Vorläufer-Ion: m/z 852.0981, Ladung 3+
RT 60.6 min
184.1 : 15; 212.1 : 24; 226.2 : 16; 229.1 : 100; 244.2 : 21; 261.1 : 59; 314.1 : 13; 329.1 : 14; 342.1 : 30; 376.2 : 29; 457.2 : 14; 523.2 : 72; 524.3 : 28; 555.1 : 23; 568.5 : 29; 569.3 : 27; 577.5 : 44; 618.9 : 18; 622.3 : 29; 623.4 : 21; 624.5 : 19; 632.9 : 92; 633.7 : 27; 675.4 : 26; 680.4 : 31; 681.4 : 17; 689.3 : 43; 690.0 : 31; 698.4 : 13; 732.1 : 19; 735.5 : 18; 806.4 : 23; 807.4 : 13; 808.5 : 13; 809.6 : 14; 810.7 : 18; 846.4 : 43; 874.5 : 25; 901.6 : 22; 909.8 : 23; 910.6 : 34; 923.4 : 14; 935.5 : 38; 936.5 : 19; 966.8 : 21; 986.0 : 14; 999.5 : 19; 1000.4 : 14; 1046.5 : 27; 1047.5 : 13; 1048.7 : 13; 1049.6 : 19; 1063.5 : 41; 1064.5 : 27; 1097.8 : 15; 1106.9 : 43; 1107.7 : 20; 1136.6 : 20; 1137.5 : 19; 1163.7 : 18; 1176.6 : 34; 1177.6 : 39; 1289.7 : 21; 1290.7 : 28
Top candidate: NNIDKLEGDHQLIQ[+0.9840]EALVFDNK
Estimated probability: 0.80
Lower-ranked matches: NNIDKLEGDHQLIQEALVFDNK selected as M+1 0.10; anything else 0.10
Species: Homo sapiens | Precursor neutral mass: 2553.272 Da
Peaks accounted for (first sequence):
- b2-17, 212.1
- b2, 229.1
- y2-17, 244.2
- y2, 261.1
- a3, 314.1
- b3, 342.1
- y3, 376.2
- b4, 457.2
- y4, 523.2
- y4+i, 524.3
- y5, 622.3
- b11^2, 632.9
- b6-18 or b12-18^2, 680.4
- b12^2, 689.3
- b6, 698.4
- y6, 735.5
- y7, 806.4
- y7+i, 807.4
- b14^2, 810.7
- precursor-18^3, 846.4
- b16-18^2, 901.6
- b16^2, 910.6
- y8, 935.5
- y8+i, 936.5
- b9, 999.5
- b9+i, 1000.4
- y9-18, 1046.5
- y18^2, 1049.6
- y9, 1064.5
- y19^2, 1106.9
- b10, 1136.6
- y20^2, 1163.7
- y10, 1177.6
- y11, 1290.7

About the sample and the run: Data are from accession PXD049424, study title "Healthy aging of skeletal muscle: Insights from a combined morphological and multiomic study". Sampled organism(s): Homo sapiens. Label-free proteomic profiling of healthy human skeletal muscle biopsies from two groups, to describe molecular differences in muscle under physiological conditions. The proteomes of the two groups were compared as part of a combined morphological, transcriptomic and proteomic study. Sample conditions: material: skeletal muscle biopsy; clinical group: healthy (no neuromuscular disorder); extract: whole tissue protein lysate, tryptic digest. Peptides were generated by digestion with trypsin. The instrument in this experiment was Orbitrap Fusion Lumos; ions were fragmented by HCD. Fragment tolerance: 0.5 m/z.